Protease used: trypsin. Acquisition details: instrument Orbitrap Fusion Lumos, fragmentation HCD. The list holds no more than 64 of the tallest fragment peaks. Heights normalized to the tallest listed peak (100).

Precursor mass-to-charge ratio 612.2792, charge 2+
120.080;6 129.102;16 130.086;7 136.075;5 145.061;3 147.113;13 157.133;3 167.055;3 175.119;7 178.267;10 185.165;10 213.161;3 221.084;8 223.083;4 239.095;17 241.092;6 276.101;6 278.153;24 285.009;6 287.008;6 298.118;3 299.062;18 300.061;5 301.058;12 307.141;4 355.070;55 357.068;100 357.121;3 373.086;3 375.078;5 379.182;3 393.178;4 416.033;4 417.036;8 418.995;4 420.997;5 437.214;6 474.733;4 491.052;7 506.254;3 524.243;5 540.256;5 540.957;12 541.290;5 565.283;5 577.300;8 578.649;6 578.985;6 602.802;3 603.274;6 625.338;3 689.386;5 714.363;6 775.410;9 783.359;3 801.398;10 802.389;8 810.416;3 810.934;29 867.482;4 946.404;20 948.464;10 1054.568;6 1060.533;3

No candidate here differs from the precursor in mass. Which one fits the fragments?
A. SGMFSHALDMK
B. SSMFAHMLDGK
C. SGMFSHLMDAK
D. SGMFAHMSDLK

A, peptide SGMFSHALDMK. How many b and y ions does each candidate match? 12 for A, 1 for B, 9 for C and 7 for D.

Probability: 0.99
Peak labels:
ion	m/z
F immonium	120.080
y1-H2O	129.102
y1-NH3	130.086
b2	145.061
y1	147.113
b3	276.101
y2	278.153
y3	393.178
internal HALD	437.214
y8²⁺	474.733
y9²⁺	540.256
y5	577.300
p-H2O²⁺	603.274
y6	714.363
y7	801.398
b9	946.404
y8	948.464